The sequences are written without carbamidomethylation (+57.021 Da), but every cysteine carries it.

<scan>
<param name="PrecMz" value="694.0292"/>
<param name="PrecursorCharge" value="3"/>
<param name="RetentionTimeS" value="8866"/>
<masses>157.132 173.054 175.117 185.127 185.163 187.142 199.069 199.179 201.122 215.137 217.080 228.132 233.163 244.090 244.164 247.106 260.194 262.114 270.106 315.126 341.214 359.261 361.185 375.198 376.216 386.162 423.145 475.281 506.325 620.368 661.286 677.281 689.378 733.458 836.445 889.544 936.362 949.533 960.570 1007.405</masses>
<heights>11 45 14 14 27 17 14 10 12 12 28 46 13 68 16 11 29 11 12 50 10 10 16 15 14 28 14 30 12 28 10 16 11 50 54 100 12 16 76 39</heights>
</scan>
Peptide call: DGAAAQYGSDAIAGVLNFVLK - very high
Modified residues: none
Formula: C93H146N24O30
Monoisotopic mass: 2079.0637 Da
Mass error: +1.0 ppm
Intensity explained: 69%
Neutral mass: 2079.066 Da
Order not fixed by the main ion series: D1-G2, Q6-Y7, G8-D10, G14-V15, L20-K21
Peak identities: 157.132 -> int. AI-CO, 173.054 -> b2, 185.127 -> int. AI, 228.132 -> int. LN, 244.090 -> b3, 260.194 -> y2, 262.114 -> int. NF, 315.126 -> b4, 341.214 -> int. IAGV, 359.261 -> y3, 361.185 -> int. NFV, 375.198 -> int. LNF, 386.162 -> b5, 423.145 -> int. YGSD, 506.325 -> y4, 620.368 -> y5, 677.281 -> b7, 733.458 -> y6, 889.544 -> y8, 936.362 -> b10, 960.570 -> y9, 1007.405 -> b11

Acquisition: Proteins were subjected to digestion with trypsin. Spectra from Q Exactive.